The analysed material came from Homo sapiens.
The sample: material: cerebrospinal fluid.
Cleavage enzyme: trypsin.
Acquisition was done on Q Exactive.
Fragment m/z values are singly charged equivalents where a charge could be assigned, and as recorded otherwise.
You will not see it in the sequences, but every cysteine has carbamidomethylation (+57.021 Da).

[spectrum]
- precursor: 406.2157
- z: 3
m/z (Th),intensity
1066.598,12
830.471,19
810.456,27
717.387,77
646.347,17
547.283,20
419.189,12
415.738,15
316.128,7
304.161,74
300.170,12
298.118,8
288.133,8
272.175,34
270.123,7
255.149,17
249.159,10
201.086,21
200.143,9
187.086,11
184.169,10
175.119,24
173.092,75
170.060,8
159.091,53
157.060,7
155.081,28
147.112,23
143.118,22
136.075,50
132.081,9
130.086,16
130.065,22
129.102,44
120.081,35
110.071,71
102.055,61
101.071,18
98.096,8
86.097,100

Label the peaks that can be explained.
175.119: y1 +R
304.161: y2 +E
419.189: y3 +D
547.283: y4 +K
646.347: y5 +V
717.387: y6 +A
830.471: y7 +L
415.738: y7²⁺
201.086: b2 +AE
173.092: a2
272.175: int. WL-CO
288.133: int. EW-CO
298.118: int. EW-H2O
300.170: int. WL
316.128: int. EW
86.097: L/I immonium
102.055: E immonium
159.091: W immonium

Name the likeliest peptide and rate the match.
AEWLAVKDER
Conf.: secure, 99%

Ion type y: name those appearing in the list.
y1, y2, y3, y4, y5, y6 and y7.

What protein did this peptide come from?
Soluble calcium-activated nucleotidase 1 (CANT1, Q8WVQ1), residues 214 to 223.

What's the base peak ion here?
m/z: 86.097 | Ion: L/I immonium | Description: the immonium ion of leucine or isoleucine